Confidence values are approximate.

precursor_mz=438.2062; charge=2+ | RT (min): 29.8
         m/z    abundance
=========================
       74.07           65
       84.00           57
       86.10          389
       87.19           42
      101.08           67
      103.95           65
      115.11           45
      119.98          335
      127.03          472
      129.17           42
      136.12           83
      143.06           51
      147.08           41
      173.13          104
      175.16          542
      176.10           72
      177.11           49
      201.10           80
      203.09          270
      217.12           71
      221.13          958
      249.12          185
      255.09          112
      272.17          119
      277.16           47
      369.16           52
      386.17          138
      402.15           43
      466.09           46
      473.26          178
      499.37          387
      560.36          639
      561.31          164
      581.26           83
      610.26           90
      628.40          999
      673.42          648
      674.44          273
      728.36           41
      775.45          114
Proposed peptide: AASM(+15.99)NHTK
Certainty: 95%
Next best: none in contention
Modified residues: oxidation on M4
Formula: C34H58N12O13S
Precursor mass error: +1.3 ppm
Neutral mass: 874.398 Da
Stretches of unproven order: S3-M4, N5-H6
Peak annotations: 628.40 = b(6), 499.37 = y(4), 473.26 = b(5)-H2O, 610.26 = b(6)-H2O, 143.06 = b(2), 115.11 = a(2), 129.17 = y(1)-H2O, 147.08 = y(1)

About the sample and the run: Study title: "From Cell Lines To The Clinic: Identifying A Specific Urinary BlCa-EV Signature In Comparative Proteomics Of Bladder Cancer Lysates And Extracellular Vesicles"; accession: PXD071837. Source species: Homo sapiens. Proteins were proteolysed with trypsin. MS instrument: Orbitrap Eclipse | fragmentation: HCD. Fragment tolerance: 0.5 m/z.